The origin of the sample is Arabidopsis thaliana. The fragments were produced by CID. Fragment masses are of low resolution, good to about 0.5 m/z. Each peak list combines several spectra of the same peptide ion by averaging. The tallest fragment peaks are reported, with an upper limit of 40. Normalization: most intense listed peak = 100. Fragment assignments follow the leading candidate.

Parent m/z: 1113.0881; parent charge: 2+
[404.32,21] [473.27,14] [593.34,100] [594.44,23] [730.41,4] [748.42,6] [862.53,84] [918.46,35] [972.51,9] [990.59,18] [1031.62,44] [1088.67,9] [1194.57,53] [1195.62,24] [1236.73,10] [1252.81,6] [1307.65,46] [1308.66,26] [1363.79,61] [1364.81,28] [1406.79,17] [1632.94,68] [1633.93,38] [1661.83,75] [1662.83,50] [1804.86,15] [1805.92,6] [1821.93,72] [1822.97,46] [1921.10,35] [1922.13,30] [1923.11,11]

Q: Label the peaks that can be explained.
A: 593.34 y5, 862.53 y8 +PGD, 990.59 y9 +Q, 1194.57 y11 +GF, 1307.65 y12 +L, 1406.79 y13 +V, 1661.83 y16 +PSA, 1821.93 y17 +C(+57.02), 404.32 b1 +(+304.21)-V, 918.46 b6, 1031.62 b7 +L, 1088.67 b8 +G, 1363.79 b10 +FQ, 1632.94 b13 +PGD, 972.51 y9-H2O, 1804.86 y17-NH3, 730.41 b4-H2O, 594.44 y5 iso1, 1195.62 y11 iso1, 1308.66 y12 iso1, 1364.81 b10 iso1, 1633.93 b13 iso1, 1662.83 y16 iso1, 1805.92 y17-NH3 iso1, 1822.97 y17 iso1

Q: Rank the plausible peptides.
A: (+304.21)-VC(+57.02)PSAVLGFQPGDAFTVR, 0.99

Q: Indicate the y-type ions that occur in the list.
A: y5, y8, y9, y11, y12, y13, y16 and y17.

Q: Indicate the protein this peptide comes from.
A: Beta carbonic anhydrase 5, chloroplastic (BCA5, Q94CE3), residues 125 to 142.

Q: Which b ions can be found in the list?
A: b1, b6, b7, b8, b10 and b13.

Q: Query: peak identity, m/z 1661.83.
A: The identity of the m/z 1661.83 peak is y16: the last 16 residues (PSAVLGFQPGDAFTVR), charge 1+.